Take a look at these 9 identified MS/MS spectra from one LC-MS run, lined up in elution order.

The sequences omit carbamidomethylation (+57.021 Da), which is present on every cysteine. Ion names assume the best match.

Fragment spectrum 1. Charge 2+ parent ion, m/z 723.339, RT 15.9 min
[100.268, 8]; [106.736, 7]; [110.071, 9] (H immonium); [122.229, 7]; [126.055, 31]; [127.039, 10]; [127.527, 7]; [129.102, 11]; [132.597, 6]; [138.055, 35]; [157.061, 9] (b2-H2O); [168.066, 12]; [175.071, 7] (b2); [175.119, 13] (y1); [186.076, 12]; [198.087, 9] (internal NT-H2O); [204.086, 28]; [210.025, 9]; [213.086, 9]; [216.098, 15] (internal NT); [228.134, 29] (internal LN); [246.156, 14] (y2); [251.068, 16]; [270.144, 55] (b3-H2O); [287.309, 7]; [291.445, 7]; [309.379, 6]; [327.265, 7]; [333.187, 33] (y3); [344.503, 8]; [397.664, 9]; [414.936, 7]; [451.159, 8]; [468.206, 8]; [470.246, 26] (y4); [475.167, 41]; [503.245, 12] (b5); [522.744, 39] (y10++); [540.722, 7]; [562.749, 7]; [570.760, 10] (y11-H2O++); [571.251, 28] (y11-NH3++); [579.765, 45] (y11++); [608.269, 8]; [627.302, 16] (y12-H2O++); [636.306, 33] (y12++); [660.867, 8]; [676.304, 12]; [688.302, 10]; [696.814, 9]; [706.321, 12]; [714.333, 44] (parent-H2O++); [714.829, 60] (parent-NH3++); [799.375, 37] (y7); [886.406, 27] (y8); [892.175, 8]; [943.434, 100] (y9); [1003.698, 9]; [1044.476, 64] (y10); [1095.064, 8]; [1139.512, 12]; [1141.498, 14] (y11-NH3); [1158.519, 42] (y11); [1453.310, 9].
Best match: SSLNTGSSNQHSAR
Match probability: 99%
Alternatives: none
Share of listed intensity explained: 64%; Measured neutral mass: 1444.663 Da; Stretches of unproven order: S8-Q10

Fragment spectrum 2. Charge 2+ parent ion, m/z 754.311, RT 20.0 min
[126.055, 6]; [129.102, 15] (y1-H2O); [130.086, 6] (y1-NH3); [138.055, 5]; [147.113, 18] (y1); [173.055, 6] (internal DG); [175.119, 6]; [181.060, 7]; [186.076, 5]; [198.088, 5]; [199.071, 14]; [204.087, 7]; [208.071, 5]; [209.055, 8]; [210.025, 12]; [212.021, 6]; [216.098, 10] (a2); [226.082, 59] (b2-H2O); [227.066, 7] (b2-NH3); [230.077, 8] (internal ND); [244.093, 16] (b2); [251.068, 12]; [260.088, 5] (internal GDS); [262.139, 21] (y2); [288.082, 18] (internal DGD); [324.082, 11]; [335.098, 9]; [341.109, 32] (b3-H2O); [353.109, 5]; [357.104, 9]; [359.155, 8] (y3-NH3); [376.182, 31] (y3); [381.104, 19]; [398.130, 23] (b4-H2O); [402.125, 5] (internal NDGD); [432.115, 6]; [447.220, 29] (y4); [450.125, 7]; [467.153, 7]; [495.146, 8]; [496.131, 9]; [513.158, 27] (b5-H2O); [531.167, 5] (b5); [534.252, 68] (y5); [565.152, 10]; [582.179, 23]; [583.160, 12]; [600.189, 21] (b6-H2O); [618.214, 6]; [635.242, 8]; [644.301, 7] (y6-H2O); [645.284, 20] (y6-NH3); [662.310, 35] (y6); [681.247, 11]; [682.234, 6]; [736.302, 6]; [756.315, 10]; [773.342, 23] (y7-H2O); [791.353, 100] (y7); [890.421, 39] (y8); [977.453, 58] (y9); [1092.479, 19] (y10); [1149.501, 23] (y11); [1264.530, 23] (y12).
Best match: ENDGDSVEQSANDK
Match probability: 99%
Alternatives: none
Share of listed intensity explained: 74%; Measured neutral mass: 1506.607 Da; Stretches of unproven order: E1-N2

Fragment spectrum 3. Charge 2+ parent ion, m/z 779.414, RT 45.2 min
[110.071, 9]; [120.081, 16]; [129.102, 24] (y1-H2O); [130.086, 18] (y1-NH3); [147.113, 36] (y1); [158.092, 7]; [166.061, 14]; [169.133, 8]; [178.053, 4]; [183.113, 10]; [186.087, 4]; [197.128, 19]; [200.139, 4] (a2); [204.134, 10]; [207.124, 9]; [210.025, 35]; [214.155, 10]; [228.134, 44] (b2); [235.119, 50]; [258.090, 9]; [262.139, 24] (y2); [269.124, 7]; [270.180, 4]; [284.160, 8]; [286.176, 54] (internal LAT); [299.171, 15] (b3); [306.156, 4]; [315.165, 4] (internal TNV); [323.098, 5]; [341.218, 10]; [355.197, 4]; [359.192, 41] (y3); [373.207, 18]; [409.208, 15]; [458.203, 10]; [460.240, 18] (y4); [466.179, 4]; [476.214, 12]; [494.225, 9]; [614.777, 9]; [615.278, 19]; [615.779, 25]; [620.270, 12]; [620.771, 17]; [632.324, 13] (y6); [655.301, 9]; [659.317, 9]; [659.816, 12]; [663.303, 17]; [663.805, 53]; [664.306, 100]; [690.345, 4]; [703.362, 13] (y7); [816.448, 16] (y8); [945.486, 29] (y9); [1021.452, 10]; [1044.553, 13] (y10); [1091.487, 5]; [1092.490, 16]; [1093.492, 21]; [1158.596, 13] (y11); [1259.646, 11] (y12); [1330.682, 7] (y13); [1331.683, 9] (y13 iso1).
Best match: LNATNVELATATPDK
Match probability: 99%
Alternatives: none
Share of listed intensity explained: 38%; Measured neutral mass: 1556.813 Da; Stretches of unproven order: L1-N2, T10-A11

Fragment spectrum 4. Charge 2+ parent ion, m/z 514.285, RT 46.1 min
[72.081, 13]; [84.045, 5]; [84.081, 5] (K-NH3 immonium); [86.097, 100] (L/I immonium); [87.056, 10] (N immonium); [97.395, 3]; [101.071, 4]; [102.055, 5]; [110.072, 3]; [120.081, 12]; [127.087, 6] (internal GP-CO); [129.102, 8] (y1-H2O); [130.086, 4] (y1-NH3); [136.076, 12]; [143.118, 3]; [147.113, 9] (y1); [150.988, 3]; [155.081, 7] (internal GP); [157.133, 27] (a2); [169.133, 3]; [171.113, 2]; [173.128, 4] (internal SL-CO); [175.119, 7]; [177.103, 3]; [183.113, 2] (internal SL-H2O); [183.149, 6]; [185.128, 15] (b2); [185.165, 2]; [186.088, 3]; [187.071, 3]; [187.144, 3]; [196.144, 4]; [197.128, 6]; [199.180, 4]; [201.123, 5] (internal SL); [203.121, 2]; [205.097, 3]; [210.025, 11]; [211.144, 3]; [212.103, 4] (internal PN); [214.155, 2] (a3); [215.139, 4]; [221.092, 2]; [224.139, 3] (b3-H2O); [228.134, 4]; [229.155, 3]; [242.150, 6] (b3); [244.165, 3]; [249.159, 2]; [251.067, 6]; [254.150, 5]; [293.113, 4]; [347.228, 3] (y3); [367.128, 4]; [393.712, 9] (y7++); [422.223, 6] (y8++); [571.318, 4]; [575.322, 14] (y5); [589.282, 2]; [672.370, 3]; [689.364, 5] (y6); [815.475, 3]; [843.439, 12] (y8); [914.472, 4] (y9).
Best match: LAGPNPMSLK
Match probability: 99%
Alternatives: none
Share of listed intensity explained: 60%; Measured neutral mass: 1026.555 Da; Stretches of unproven order: P6-M7, S8-L9

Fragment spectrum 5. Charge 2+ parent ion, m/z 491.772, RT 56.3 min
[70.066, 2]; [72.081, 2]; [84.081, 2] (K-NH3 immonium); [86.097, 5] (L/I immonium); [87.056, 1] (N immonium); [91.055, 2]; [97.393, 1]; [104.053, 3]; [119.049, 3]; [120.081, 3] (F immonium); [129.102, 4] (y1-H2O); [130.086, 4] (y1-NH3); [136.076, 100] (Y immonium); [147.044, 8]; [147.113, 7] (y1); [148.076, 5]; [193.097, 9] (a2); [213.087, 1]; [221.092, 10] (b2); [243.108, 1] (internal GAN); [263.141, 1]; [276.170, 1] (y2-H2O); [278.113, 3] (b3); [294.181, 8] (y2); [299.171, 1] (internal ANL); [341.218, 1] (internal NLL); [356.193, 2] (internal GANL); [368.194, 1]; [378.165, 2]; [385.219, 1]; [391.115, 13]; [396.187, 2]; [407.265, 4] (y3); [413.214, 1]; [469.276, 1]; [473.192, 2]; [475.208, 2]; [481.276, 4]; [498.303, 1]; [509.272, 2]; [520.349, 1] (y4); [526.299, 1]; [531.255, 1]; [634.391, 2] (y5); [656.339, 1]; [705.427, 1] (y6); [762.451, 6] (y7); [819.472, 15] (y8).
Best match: YGGANLLFK
Match probability: 99%
Alternatives: none
Share of listed intensity explained: 75%; Measured neutral mass: 981.529 Da; Stretches of unproven order: none

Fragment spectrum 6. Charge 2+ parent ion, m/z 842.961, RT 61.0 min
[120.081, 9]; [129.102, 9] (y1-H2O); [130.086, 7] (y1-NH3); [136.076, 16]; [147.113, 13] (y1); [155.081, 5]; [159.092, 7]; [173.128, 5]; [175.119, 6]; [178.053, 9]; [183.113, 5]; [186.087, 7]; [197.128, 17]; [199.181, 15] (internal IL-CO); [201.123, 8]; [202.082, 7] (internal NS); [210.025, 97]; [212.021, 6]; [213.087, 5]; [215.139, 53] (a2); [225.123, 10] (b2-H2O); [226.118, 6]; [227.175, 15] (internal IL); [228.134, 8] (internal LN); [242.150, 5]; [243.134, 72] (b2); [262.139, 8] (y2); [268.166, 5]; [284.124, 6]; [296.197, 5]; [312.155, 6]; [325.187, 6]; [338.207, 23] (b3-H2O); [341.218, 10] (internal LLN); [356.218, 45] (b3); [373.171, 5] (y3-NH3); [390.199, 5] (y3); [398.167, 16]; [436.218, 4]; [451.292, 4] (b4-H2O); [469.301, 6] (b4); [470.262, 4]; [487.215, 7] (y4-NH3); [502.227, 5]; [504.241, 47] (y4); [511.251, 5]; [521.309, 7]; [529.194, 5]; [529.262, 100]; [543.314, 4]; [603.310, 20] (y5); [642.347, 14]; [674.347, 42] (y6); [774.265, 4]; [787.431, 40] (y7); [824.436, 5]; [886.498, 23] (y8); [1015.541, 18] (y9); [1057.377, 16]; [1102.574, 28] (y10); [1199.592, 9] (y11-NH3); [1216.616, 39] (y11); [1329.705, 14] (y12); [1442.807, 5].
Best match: EILLNSEVIAVNQDK
Match probability: 99%
Alternatives: none
Share of listed intensity explained: 58%; Measured neutral mass: 1683.907 Da; Stretches of unproven order: E1-I2

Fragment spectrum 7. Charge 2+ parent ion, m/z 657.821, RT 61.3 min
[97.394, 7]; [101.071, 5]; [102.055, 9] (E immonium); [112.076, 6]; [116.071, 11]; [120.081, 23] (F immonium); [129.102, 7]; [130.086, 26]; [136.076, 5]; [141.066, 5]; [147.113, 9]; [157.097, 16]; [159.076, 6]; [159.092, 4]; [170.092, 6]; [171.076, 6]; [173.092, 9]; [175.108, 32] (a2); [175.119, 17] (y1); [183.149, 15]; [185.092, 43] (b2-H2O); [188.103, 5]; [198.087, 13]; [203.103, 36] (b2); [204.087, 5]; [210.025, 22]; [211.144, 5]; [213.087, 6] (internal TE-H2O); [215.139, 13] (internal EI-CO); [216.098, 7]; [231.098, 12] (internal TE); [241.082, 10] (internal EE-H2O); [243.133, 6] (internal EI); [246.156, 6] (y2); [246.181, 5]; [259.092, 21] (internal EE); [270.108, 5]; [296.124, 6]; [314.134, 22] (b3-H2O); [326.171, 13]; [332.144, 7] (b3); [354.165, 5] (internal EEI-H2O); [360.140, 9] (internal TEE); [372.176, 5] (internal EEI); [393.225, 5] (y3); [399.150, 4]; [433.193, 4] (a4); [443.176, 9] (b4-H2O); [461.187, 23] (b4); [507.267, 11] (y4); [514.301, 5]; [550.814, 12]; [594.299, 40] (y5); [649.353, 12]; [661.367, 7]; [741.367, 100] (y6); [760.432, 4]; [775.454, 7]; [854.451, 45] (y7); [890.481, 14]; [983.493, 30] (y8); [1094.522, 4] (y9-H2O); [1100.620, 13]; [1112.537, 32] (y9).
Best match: TTEEIFSNFAR
Match probability: 99%
Alternatives: none
Share of listed intensity explained: 65%; Measured neutral mass: 1313.627 Da; Stretches of unproven order: none

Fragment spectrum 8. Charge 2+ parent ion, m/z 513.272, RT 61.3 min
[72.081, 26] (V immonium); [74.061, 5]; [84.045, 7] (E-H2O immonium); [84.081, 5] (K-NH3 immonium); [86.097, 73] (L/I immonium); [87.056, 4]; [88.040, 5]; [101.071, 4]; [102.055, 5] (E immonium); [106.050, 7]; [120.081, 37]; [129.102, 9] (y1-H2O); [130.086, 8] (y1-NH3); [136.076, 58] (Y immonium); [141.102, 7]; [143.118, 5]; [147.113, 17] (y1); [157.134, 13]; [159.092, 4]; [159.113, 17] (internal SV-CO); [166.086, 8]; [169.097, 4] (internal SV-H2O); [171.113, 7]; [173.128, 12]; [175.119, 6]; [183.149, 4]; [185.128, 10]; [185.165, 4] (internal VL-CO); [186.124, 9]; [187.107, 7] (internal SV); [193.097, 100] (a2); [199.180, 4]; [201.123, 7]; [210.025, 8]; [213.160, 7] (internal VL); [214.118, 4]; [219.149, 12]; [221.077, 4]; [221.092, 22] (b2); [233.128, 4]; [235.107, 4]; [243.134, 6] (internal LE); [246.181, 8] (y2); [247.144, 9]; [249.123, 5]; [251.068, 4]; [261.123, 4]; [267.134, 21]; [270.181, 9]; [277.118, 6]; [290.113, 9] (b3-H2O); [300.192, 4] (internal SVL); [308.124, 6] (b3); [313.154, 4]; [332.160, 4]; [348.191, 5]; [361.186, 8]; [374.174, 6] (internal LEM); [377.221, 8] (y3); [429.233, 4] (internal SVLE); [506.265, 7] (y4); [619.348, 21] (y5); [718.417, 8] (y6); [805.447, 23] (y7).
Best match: GYSVLEMVK
Match probability: 99%
Alternatives: none
Share of listed intensity explained: 64%; Measured neutral mass: 1024.529 Da; Stretches of unproven order: G1-Y2

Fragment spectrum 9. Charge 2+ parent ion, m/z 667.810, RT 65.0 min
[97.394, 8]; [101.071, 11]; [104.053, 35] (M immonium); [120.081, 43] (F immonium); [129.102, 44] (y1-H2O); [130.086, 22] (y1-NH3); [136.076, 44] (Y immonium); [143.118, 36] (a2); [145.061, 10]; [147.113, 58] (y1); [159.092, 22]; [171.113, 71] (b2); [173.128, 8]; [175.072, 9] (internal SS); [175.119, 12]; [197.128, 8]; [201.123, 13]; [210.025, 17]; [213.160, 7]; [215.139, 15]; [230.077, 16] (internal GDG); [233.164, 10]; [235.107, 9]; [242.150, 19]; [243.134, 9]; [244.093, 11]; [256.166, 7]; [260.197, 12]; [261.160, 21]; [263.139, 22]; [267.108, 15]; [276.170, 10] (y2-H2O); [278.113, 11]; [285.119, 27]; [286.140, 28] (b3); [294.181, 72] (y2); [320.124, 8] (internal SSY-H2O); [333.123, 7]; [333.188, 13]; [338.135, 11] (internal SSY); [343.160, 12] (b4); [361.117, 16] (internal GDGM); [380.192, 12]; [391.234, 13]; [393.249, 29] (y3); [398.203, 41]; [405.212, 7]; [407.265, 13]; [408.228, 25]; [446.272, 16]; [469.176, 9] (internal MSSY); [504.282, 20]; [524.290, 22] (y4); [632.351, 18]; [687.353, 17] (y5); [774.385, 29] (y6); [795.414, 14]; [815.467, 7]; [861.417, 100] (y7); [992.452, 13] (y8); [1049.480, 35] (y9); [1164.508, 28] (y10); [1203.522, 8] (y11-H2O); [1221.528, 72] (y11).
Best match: IGDGMSSYMVFK
Match probability: 99%
Alternatives: none
Share of listed intensity explained: 64%; Measured neutral mass: 1333.605 Da; Stretches of unproven order: none

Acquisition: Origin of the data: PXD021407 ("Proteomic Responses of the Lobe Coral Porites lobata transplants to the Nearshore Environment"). The sample was prepared from Porites lobata. The sample: material: coral fragment; extract: host S9 post-mitochondrial protein fraction, tryptic digest. Proteins were digested with trypsin. Spectra were recorded on Q Exactive using HCD fragmentation.